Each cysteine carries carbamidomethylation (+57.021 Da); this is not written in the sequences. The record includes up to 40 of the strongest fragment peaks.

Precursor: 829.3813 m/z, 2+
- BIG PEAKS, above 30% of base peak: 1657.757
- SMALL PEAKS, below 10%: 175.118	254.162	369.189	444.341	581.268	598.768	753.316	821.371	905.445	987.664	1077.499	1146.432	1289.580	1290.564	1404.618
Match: PRDPDGDEWQSVTR 90%
Molecular formula: C69H104N22O26; Theoretical neutral mass: 1656.7492 Da; Error: -0.7 ppm; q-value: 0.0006; From protein: Eukaryotic translation initiation factor 3 subunit A (LOC113502878, A0A7E5WI27); Measured neutral mass: 1656.748 Da; Residues the ladder does not order: P1-R2, P4-D5, G6-D7, E8-T13
Assigned peaks: [(175.118, "y1"), (254.162, "b2"), (369.189, "b3"), (581.268, "b5"), (753.316, "b7"), (905.445, "y7"), (1077.499, "y9"), (1289.580, "y11"), (1404.618, "y12"), (1657.757, "precursor")]

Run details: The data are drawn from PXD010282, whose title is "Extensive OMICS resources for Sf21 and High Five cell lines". Species in the dataset: Spodoptera frugiperda and Trichoplusia ni. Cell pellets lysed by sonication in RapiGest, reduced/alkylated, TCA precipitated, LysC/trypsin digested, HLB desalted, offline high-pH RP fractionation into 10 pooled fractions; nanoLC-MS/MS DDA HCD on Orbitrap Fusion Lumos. The sample: strain: High Five; material: cells; extract: tryptic peptides, high pH reversed-phase prefractionated; method: MaxQuant Andromeda peak list, HCD FTMS. The digesting enzyme was trypsin. Peaks come from MaxQuant's processed lists, in which most multiply charged fragments are given as 1+.